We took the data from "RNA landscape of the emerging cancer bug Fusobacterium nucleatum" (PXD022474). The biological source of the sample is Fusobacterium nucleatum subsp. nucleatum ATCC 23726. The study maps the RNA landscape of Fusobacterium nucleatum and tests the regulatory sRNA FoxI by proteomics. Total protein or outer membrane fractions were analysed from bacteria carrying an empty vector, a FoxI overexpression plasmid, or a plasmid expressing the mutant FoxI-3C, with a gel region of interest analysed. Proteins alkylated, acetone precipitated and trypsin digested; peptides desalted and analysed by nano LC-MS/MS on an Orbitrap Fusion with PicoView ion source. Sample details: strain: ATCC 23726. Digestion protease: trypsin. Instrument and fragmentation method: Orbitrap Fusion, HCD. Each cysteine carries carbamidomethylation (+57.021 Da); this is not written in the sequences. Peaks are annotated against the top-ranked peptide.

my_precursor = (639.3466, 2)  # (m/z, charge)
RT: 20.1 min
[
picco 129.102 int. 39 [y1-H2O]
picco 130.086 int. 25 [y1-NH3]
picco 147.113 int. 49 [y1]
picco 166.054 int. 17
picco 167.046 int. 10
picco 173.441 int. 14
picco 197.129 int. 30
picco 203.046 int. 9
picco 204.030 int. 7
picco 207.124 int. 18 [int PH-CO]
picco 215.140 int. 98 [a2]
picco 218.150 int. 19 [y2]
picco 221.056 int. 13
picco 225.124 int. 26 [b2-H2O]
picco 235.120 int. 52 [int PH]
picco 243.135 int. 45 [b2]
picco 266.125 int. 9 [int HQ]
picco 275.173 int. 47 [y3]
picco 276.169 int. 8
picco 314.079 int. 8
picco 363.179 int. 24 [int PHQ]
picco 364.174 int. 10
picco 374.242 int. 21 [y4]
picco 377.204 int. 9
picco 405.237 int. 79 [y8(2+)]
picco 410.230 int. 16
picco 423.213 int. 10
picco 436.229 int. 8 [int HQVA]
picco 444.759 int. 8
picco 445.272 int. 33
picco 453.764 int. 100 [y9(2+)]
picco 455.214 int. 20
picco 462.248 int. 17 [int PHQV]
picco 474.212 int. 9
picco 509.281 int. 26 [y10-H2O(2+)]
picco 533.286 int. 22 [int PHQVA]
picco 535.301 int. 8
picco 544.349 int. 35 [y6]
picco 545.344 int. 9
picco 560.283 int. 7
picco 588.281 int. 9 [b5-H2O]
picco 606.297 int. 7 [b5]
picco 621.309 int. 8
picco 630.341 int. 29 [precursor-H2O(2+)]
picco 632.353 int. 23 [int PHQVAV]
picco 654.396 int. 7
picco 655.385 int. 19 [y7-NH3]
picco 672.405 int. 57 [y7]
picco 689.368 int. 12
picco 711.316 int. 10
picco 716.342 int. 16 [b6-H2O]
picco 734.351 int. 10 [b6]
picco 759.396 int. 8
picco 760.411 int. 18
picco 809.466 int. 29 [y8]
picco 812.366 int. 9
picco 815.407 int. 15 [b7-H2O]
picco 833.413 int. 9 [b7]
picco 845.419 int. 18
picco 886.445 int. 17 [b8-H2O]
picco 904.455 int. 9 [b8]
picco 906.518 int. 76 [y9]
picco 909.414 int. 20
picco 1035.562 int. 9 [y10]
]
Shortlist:
1) ELEPHQVAVGAK, 99%
Chemical formula: C56H92N16O18 | Calculated monoisotopic mass: 1276.6776 Da | Precursor mass error: +0.9 ppm | Matched intensity: 75% | Bond coverage: 10 of 11 | Organism: Fusobacterium nucleatum